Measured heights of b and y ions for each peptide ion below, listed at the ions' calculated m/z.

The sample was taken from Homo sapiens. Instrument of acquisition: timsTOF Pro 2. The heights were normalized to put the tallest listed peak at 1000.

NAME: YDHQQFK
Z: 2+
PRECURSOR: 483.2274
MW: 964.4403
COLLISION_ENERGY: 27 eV
m/e                 relative abundance  label
-----------------------------------------------------------
294.1812            737                 y(2)
416.1565            912                 b(3)
422.2398            175                 y(3)
544.2150            825                 b(4)
550.2984            1000                y(4)
672.2736            491                 b(5)
687.3573            193                 y(5)
802.3842            193                 y(6)
819.3420            860                 b(6)
END

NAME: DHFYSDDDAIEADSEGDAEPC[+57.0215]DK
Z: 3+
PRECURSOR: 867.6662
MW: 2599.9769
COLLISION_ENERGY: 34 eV
m/e                 relative abundance  label
-----------------------------------------------------------
519.2231            1000                y(4)
533.6910            609                 b(9)^2
563.2249            156                 b(4)
648.2657            219                 y(5)
650.2569            422                 b(5)
654.7544            922                 b(11)^2
711.7699            328                 y(13)^2
719.3029            438                 y(6)
765.2839            422                 b(6)
791.3024            562                 b(14)^2
834.3298            188                 y(7)
855.8237            688                 b(15)^2
891.3513            781                 y(8)
1041.8878           312                 b(19)^2
1107.4259           172                 y(10)
END

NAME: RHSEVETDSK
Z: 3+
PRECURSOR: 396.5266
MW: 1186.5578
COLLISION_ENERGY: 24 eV
m/e                 relative abundance  label
-----------------------------------------------------------
234.1448            312                 y(2)
255.6246            390                 b(4)^2
294.1673            318                 b(2)
305.1588            487                 b(5)^2
339.6689            409                 y(6)^2
349.1718            299                 y(3)
369.6801            260                 b(6)^2
381.1993            617                 b(3)
450.2195            636                 y(4)
477.7174            208                 b(8)^2
510.2419            968                 b(4)
579.2620            1000                y(5)
609.3104            571                 b(5)
678.3304            325                 y(6)
738.3529            221                 b(6)
807.3730            65                  y(7)
894.4051            71                  y(8)
954.4276            65                  b(8)
END

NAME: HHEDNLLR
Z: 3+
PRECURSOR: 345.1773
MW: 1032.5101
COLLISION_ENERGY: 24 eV
m/e                 relative abundance  label
-----------------------------------------------------------
260.1010            329                 b(4)^2
275.1251            500                 b(2)
288.2030            1000                y(2)
401.2871            194                 y(3)
404.1677            59                  b(3)
515.3300            76                  y(4)
519.1946            212                 b(4)
630.3569            188                 y(5)
633.2375            82                  b(5)
746.3217            76                  b(6)
759.3995            171                 y(6)
END

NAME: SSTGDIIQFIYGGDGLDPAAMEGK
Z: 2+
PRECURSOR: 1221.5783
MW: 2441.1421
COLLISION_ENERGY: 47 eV
m/e                 relative abundance  label
-----------------------------------------------------------
333.1768            758                 y(3)
535.2545            726                 y(5)
561.2515            419                 b(6)
606.2916            791                 y(6)
674.3356            613                 b(7)
703.3444            1000                y(7)
802.3941            161                 b(8)
949.4625            161                 b(9)
1062.5466           371                 b(10)
1624.7853           210                 b(16)
END

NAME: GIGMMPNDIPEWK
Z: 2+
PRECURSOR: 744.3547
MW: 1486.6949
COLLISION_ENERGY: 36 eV
m/e                 relative abundance  label
-----------------------------------------------------------
228.1343            503                 b(3)
333.1921            299                 y(2)
359.1747            592                 b(4)
462.2347            170                 y(3)
490.2152            524                 b(5)
559.2875            1000                y(4)
672.3715            381                 y(5)
701.3109            463                 b(7)
787.3985            75                  y(6)
901.4414            306                 y(7)
998.4942            667                 y(8)
1129.5347           184                 y(9)
1260.5752           156                 y(10)
1317.5966           68                  y(11)
END

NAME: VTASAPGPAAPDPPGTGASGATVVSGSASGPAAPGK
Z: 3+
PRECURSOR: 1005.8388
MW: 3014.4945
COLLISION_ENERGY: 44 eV
m/e                 relative abundance  label
-----------------------------------------------------------
301.1870            886                 y(3)
359.1925            477                 b(4)
372.2242            614                 y(4)
430.2296            648                 b(5)
493.7487            614                 y(12)^2
543.2829            852                 y(13)^2
584.3038            1000                b(7)
597.3355            580                 y(7)
643.3409            284                 y(15)^2
684.3675            136                 y(8)
752.3937            227                 b(9)
755.4046            500                 y(9)
786.4048            250                 y(19)^2
823.4308            670                 b(10)
842.4366            500                 y(10)
899.4581            534                 y(11)
986.4902            909                 y(12)
991.0029            114                 y(24)^2
1035.5105           591                 b(12)
1085.5586           125                 y(13)
1097.0427           318                 y(26)^2
END

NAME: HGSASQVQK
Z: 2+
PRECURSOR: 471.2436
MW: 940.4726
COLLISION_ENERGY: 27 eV
m/e                 relative abundance  label
-----------------------------------------------------------
195.0876            790                 b(2)
275.1714            211                 y(2)
282.1197            438                 b(3)
353.1568            175                 b(4)
374.2398            438                 y(3)
440.1888            597                 b(5)
568.2474            667                 b(6)
660.3675            193                 y(6)
667.3158            211                 b(7)
747.3995            368                 y(7)
795.3744            211                 b(8)
804.4210            1000                y(8)
END

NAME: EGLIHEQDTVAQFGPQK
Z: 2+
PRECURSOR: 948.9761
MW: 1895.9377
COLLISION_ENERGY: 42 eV
m/e                 relative abundance  label
-----------------------------------------------------------
300.1554            447                 b(3)
372.2242            702                 y(3)
413.2395            213                 b(4)
429.2456            724                 y(4)
550.2984            979                 b(5)
576.3140            511                 y(5)
679.3409            468                 b(6)
704.3726            234                 y(6)
775.4097            1000                y(7)
807.3995            553                 b(7)
922.4265            745                 b(8)
975.5258            511                 y(9)
1023.4742           638                 b(9)
END

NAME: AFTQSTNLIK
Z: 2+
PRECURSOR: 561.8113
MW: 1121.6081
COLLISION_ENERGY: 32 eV
m/e                 relative abundance  label
-----------------------------------------------------------
219.1128            336                 b(2)
260.1969            427                 y(2)
320.1605            573                 b(3)
373.2809            91                  y(3)
487.3239            200                 y(4)
535.2511            418                 b(5)
588.3715            473                 y(5)
675.4036            1000                y(6)
803.4622            555                 y(7)
904.5098            563                 y(8)
END

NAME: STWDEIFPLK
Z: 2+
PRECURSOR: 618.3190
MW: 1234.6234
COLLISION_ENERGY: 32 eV
m/e                 relative abundance  label
-----------------------------------------------------------
260.1969            280                 y(2)
357.2496            1000                y(3)
375.1663            212                 b(3)
490.1932            475                 b(4)
504.3181            576                 y(4)
617.4021            381                 y(5)
619.2358            85                  b(5)
732.3199            229                 b(6)
746.4447            441                 y(6)
861.4716            551                 y(7)
1047.5509           619                 y(8)
END

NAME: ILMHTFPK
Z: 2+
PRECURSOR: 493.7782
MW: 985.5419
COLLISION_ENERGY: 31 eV
m/e                 relative abundance  label
-----------------------------------------------------------
227.1754            695                 b(2)
244.1656            817                 y(2)
391.2340            976                 y(3)
492.2816            561                 y(4)
495.2748            427                 b(4)
596.3225            427                 b(5)
629.3406            756                 y(5)
743.3909            720                 b(6)
760.3810            1000                y(6)
873.4651            268                 y(7)
END